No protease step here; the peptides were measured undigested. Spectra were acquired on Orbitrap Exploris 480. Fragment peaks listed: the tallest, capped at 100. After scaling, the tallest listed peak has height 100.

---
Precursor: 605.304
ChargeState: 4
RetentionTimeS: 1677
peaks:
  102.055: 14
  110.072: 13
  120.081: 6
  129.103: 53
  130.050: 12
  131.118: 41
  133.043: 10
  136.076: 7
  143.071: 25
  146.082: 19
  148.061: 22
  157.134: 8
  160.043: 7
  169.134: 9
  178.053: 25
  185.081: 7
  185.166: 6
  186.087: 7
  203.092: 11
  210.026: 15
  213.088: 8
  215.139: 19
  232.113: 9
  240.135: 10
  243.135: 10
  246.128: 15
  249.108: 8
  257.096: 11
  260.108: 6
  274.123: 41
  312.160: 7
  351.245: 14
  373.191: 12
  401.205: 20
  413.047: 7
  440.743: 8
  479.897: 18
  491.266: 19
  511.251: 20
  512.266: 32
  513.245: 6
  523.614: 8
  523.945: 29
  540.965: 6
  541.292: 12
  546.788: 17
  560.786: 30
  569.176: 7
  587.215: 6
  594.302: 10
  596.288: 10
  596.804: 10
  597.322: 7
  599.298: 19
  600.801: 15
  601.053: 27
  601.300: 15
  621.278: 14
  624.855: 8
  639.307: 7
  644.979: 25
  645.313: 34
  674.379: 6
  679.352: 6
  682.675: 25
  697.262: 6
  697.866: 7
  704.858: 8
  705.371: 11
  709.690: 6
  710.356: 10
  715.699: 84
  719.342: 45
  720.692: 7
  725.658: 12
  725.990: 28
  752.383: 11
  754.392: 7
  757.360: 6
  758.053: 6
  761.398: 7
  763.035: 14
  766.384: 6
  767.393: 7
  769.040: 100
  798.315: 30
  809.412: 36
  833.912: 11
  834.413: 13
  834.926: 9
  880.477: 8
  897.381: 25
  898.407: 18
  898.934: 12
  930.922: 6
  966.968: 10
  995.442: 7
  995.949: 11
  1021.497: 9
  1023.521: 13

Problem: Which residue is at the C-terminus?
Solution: E (glutamate).

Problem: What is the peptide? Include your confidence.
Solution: LC[+57.0215]VLHEKTPVSEKVTKC[+57.0215]C[+57.0215]TE, probability 0.99

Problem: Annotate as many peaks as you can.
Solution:
769.04 → y(19)³⁺
715.70 → y(18)³⁺
719.34 → y(12)²⁺
274.12 → b(2)
645.31 → y(16)³⁺ isotope
798.32 → y(6)
601.05 → parent-NH3⁴⁺
897.38 → y(7)
682.68 → y(17)³⁺
644.98 → y(16)³⁺
148.06 → y(1)
491.27 → b(8)²⁺
599.30 → y(15)³⁺
479.90 → y(12)³⁺
601.30 → parent-NH3⁴⁺ isotope
600.80 → parent-H2O⁴⁺
246.13 → a(2)
102.06 → Imm-E
621.28 → y(10)²⁺
834.41 → y(14)²⁺ isotope
1023.52 → y(17)²⁺
110.07 → Imm-H
373.19 → b(3)
130.05 → y(1)-H2O
833.91 → y(14)²⁺
752.38 → b(6)
966.97 → y(16)²⁺
133.04 → Imm-C(cam)
232.11 → C[+57.0215]V-CO internal
880.48 → b(7)
249.11 → y(2)
440.74 → b(7)²⁺
761.40 → b(13)²⁺
569.18 → y(4)
513.25 → y(8)²⁺
697.26 → y(5)
260.11 → C[+57.0215]V internal
540.97 → b(14)³⁺